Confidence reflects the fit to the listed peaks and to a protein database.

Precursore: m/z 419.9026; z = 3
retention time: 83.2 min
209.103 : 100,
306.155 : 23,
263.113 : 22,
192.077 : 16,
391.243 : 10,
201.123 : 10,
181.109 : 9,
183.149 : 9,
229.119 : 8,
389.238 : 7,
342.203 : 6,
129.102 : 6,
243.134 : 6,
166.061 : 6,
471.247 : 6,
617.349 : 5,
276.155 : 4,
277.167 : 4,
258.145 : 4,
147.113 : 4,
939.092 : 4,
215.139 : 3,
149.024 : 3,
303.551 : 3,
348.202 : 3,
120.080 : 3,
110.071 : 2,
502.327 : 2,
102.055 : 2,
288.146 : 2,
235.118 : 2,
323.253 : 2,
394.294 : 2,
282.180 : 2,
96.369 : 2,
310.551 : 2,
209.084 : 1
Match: DLLEVADILEK
Reliability: 0.99
Not ruled out: nothing close
Modifications: none | Precursor mass error: -0.3 ppm | Bond coverage: 8 of 10 | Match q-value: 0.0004 | Measured neutral mass: 1256.686 Da | Residues whose order the peaks leave open: D1-L2, V5-A6
Labelled peaks:
102.055  imm. E
129.102  y1-H2O
147.113  y1
201.123  a2
229.119  b2
258.145  y2-H2O
276.155  y2
342.203  b3
389.238  y3
471.247  b4
502.327  y4
617.349  y5

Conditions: Organism: Bos taurus. Recorded for this sample: strain: German Holstein; material: kidney cortex and medulla; medium: total mixed ration, 15% crude protein. Digestion enzyme: trypsin. Measurements were performed with Q Exactive HF as the instrument.